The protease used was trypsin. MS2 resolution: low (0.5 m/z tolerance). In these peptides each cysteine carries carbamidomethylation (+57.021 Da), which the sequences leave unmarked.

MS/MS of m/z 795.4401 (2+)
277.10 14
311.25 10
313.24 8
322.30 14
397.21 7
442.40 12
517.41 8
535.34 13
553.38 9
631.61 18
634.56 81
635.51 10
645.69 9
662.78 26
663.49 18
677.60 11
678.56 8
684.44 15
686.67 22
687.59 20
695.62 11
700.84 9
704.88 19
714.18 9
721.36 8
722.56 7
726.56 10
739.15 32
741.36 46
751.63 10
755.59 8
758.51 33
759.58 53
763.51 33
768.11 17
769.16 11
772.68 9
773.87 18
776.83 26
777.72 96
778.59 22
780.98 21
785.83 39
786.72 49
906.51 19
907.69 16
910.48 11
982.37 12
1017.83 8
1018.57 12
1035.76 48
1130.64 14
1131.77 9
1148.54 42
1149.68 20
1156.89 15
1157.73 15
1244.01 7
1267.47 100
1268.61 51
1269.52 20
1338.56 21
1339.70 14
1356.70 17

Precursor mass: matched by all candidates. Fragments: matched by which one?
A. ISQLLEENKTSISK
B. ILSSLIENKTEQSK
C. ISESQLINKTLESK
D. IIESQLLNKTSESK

The peptide is ISQLLEENKTSISK (A).

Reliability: secure
Peaks accounted for:
mz,ion
535.34,y5+
663.49,y6+ +K
777.72,y7+ +N
906.51,y8+ +E
1035.76,y9+ +E
1148.54,y10+ +L
631.61,y11++ +L
695.62,y12++ +Q
739.15,y13++ +S
442.40,b4+
684.44,b6+ +LE
1156.89,b10+
1356.70,b12+ +SI
517.41,y5-H2O+
1017.83,y9-H2O+
1018.57,y9-NH3+
1130.64,y10-H2O+
311.25,b3-H2O+
910.48,b8-NH3+
786.72,parent-H2O++
778.59,y7+ isotope
1131.77,y10-H2O+ isotope
1149.68,y10+ isotope